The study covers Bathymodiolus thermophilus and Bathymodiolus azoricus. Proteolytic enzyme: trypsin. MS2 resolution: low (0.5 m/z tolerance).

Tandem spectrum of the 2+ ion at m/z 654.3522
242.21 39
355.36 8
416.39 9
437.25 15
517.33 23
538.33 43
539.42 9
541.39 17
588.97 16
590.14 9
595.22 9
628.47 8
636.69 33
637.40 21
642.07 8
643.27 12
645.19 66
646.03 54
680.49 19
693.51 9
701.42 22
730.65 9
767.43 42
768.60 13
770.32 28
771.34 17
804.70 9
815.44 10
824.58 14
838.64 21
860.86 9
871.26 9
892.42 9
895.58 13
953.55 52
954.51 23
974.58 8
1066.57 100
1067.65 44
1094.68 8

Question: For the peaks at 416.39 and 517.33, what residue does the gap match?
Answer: Peak-to-peak difference 100.94; matches threonine (T), residue mass 101.05.

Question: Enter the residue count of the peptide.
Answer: Its length is 11 residues.

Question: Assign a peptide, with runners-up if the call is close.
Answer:
1. LQIDASYTQLR (99%)

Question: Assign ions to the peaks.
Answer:
- b2, 242.21
- b3, 355.36
- y3, 416.39
- y4, 517.33
- b5, 541.39
- y10-H2O 2+, 588.97
- b6, 628.47
- precursor-H2O 2+, 645.19
- y5, 680.49
- y6, 767.43
- y6 isotope, 768.60
- y7, 838.64
- b8, 892.42
- y8, 953.55
- y8 isotope, 954.51
- y9, 1066.57
- y9 isotope, 1067.65

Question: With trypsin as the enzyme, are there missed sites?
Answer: No missed sites.